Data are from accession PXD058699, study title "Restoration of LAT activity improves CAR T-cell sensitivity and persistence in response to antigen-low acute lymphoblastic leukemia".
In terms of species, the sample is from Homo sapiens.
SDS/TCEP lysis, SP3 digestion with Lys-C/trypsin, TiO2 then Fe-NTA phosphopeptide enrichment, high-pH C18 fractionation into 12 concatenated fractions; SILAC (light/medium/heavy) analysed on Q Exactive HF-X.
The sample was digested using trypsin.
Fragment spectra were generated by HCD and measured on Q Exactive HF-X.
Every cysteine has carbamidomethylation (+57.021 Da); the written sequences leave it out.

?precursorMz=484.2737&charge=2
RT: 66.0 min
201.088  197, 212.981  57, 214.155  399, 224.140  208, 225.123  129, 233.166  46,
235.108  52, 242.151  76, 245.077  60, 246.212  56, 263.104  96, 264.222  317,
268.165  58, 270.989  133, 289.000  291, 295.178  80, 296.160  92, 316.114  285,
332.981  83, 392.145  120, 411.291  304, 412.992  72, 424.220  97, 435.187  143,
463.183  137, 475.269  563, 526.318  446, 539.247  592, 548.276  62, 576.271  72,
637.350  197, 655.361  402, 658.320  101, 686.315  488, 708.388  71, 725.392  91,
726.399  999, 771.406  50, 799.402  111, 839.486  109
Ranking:
* QLAEDFLK[Label:2H(4)] (prob. 0.99)
Modifications: a SILAC label on K8 | Molecular formula: C44H66[2H]4N10O14 | Theoretical neutral mass: 966.5324 Da | Precursor error: +0.5 ppm | Share of listed intensity explained: 84% | Backbone bonds with an ion: 6 of 7 | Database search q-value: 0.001 | From protein: Probable ATP-dependent RNA helicase DDX5 (DDX5, P17844) | Protein's organism: Homo sapiens | Measured neutral mass: 966.533 Da | Order not shown by the fragments: L7-K8
Annotated peaks: 201.088 -> internal-AE; 214.155 -> a2; 224.140 -> b2-H2O; 225.123 -> b2-NH3; 235.108 -> internal-DF-CO; 242.151 -> b2; 245.077 -> internal-ED; 246.212 -> y2-H2O; 263.104 -> internal-DF; 264.222 -> y2; 295.178 -> b3-H2O; 296.160 -> b3-NH3; 316.114 -> internal-AED; 392.145 -> internal-EDF; 411.291 -> y3; 424.220 -> b4-H2O; 463.183 -> internal-AEDF; 475.269 -> p-H2O++; 526.318 -> y4; 539.247 -> b5-H2O; 637.350 -> y5-H2O; 655.361 -> y5; 686.315 -> b6-H2O; 708.388 -> y6-H2O; 726.399 -> y6; 799.402 -> b7-H2O; 839.486 -> y7